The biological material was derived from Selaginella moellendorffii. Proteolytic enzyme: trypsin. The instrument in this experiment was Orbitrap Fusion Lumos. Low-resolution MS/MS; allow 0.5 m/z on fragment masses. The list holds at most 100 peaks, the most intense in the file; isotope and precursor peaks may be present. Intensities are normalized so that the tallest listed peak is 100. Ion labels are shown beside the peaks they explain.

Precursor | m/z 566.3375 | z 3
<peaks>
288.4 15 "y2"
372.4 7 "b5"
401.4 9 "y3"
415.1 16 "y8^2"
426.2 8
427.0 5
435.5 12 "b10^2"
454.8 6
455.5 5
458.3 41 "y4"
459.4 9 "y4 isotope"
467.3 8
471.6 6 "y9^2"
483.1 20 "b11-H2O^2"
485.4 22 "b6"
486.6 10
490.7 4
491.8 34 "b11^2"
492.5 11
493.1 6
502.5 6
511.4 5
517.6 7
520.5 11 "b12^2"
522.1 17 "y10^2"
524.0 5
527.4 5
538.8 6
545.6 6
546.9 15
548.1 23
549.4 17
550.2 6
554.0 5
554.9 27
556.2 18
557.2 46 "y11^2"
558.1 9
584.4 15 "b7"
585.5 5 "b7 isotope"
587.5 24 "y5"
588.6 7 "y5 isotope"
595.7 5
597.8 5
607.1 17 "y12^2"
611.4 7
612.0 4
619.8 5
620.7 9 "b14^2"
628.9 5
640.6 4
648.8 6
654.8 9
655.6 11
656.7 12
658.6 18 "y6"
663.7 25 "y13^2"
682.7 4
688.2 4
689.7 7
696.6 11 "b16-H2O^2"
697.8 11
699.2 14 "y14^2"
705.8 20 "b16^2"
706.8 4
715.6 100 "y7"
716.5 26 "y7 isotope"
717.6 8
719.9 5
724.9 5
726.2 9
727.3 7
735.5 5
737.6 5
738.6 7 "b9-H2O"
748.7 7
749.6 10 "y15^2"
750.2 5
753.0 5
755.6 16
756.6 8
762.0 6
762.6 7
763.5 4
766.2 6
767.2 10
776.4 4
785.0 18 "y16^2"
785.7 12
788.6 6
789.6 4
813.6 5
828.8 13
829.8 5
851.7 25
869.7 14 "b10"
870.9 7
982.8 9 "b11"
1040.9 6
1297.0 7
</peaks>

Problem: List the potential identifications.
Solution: GAATAIVATLLGAEGLLR
Match probability: 99%

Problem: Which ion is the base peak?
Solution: m/z 715.6 is due to y7, that is, the last 7 residues (GAEGLLR), charge 1+.